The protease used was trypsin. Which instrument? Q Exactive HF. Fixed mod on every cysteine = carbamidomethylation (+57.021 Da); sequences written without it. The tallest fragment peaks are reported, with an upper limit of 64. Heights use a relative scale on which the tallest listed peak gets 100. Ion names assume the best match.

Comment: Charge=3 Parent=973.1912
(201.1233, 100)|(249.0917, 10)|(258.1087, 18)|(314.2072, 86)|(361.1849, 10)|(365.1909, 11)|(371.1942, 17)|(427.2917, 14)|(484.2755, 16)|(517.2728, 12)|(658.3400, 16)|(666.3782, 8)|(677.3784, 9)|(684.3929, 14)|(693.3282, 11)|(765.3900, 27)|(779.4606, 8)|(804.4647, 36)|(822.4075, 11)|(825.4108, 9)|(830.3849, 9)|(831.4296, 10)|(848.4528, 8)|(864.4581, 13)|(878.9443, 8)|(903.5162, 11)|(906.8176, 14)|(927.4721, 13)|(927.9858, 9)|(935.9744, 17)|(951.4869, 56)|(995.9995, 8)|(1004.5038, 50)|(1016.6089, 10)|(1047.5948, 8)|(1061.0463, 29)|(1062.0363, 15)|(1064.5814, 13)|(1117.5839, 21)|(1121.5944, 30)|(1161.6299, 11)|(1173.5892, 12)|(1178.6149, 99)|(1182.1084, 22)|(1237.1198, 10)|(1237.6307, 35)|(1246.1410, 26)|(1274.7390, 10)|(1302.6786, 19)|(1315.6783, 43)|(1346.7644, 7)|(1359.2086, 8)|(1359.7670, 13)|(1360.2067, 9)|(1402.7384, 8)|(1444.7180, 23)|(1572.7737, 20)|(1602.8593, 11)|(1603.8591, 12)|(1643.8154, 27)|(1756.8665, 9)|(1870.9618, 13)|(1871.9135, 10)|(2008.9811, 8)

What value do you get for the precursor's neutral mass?
2916.552 Da. Working: subtract the proton mass 1.00728 from the m/z, then multiply by 3.

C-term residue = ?
R, arginine.

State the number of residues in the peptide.
The peptide has 27 residues.

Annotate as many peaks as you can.
201.1233: b2, 258.1087: internal QE, 314.2072: b3, 361.1849: y3, 365.1909: internal IHN, 371.1942: internal IQE, 427.2917: b4, 484.2755: internal LIQE, 517.2728: y5, 658.3400: y13^2, 666.3782: b6-18, 684.3929: b6, 765.3900: y7, 779.4606: b7-18, 822.4075: y16^2, 864.4581: y8, 878.9443: y17^2, 935.9744: y18^2, 951.4869: y9, 995.9995: y19-17^2, 1004.5038: y19^2, 1061.0463: y20^2, 1064.5814: y10, 1117.5839: y21^2, 1121.5944: y11, 1173.5892: y22-17^2, 1178.6149: y12, 1182.1084: y22^2, 1237.6307: y23-17^2, 1246.1410: y23^2, 1274.7390: b11, 1302.6786: y24^2, 1315.6783: y13, 1359.2086: y25^2, 1444.7180: y14, 1572.7737: y15, 1643.8154: y16

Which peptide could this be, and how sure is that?
TVLIQELIHNIAQEHGGISVFTGVGER
ID confidence: almost certain

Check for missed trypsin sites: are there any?
There are none.